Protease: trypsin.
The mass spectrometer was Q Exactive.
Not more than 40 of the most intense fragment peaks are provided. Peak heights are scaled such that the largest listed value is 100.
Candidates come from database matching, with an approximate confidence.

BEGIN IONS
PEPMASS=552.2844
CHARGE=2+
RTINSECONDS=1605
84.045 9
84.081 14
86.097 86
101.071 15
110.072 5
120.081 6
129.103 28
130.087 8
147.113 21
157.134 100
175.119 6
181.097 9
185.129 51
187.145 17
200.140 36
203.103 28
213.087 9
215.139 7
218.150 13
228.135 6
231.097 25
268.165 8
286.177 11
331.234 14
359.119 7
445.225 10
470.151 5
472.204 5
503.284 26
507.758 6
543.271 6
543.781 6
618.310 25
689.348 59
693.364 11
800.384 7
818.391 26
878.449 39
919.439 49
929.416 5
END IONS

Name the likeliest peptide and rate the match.
ALTEADGDLAK
Confidence: 0.99

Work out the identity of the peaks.
y1 +K at 147.113, y2 +A at 218.150, y3 +L at 331.234, y5 +GD at 503.284, y6 +D at 618.310, y7 +A at 689.348, y8 +E at 818.391, y9 +T at 919.439, b2 +AL at 185.129, b3 +T at 286.177, y1-H2O at 129.103, y1-NH3 at 130.087, y2-H2O at 200.140, y8-H2O at 800.384, y10-H2O^2+ at 507.758, b3-H2O at 268.165, a2 at 157.134, int. LT-CO at 187.145, int. TE-CO at 203.103, int. TE-H2O at 213.087, int. LT at 215.139, int. TE at 231.097, int. ADGD at 359.119, immonium E-H2O at 84.045, immonium K-NH3 at 84.081, immonium L/I at 86.097